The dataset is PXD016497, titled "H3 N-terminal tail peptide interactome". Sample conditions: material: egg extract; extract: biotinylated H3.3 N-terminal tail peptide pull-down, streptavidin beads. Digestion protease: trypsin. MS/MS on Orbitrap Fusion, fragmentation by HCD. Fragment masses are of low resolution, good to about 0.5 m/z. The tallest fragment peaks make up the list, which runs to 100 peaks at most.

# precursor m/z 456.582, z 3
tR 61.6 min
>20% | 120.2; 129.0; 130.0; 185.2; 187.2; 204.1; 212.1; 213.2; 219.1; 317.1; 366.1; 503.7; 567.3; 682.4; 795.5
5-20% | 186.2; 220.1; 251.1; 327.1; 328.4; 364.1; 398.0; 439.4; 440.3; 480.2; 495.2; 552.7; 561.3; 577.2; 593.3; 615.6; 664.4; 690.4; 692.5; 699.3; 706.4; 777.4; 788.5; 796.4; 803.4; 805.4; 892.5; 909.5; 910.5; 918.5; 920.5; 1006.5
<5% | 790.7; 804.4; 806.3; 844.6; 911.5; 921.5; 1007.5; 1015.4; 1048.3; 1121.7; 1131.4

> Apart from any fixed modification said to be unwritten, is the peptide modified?
No, there is none to report.

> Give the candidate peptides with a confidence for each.
FVDPNLDHLLGK (prob. 0.99)

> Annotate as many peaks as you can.
F immonium (120.2), y1-H2O (129.0), y2-NH3 (187.2), y2 (204.1), a2 (219.1), y3 (317.1), y9^2 (503.7), y10^2 (561.3), y5 (567.3), y6-H2O (664.4), y6 (682.4), y7-H2O (777.4), y7 (795.5), y7 13C (796.4), y8-NH3 (892.5), y8 (909.5), y8 13C (910.5), b8-H2O (920.5), b8-H2O 13C (921.5), y9 (1006.5), y9 13C (1007.5), y10 (1121.7)

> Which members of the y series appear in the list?
y2, y3, y5, y6, y7, y8, y9 and y10.

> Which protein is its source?
Afadin (afdn.L, A0A8J1KLL9), residues 480 to 491 (shared; other genes: 3).

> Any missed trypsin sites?
Missed sites: 0.

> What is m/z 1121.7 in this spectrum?
The peak at m/z 1121.7 is y10: the last 10 residues (DPNLDHLLGK), charge 1+.